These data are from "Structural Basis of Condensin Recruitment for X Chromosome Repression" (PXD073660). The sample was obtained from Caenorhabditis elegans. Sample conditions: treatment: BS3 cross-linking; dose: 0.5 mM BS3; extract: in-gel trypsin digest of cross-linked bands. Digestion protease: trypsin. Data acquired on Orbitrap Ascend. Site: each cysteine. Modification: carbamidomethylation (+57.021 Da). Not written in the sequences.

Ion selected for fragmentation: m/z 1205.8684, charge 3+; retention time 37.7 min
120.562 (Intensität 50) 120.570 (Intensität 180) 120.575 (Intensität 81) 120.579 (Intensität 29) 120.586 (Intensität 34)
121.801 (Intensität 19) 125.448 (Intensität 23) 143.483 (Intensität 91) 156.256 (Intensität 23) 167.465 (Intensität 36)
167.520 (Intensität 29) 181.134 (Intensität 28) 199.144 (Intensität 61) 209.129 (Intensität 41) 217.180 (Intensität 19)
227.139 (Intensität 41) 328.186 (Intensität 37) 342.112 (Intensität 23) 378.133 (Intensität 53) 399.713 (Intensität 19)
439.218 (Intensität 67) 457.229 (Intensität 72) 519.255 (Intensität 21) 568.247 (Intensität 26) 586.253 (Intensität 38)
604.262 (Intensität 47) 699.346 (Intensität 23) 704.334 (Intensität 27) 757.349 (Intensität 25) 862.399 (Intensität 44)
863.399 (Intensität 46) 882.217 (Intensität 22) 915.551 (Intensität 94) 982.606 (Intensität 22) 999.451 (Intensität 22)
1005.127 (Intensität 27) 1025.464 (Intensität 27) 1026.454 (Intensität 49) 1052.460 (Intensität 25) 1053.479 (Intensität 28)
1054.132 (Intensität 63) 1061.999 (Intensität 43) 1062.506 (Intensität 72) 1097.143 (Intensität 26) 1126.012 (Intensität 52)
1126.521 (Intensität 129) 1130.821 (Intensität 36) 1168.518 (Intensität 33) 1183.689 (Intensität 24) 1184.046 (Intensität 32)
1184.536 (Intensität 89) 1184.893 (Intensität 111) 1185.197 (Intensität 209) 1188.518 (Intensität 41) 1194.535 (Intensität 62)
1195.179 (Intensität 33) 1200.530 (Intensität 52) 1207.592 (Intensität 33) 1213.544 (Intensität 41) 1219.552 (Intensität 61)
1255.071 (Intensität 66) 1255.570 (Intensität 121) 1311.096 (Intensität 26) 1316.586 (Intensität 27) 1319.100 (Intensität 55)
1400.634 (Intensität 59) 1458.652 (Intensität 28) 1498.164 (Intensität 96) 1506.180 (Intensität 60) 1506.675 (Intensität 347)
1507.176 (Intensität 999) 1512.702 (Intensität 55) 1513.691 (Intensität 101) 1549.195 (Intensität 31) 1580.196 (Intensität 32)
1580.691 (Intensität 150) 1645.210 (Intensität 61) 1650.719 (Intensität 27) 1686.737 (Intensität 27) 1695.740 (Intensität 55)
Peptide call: (carb)-ALTEM(ox)PDYQAADERPNNQPTTSTYGTANTENR (prob. 0.35); or another sequence or form (prob. 0.65)
Peak labels: 519.26 = y4 | 704.33 = y6 | 862.40 = y8 | 1025.46 = y9 | 1126.52 = y10 | 1213.54 = y11 | 1512.70 = y14 | 1126.01 = y20²⁺ | 1506.18 = y27²⁺ | 1650.72 = b14 | 1052.46 = b18²⁺ | 1549.20 = b28²⁺ | 1184.54 = prec-CH4SO³⁺ | 863.40 = y8+i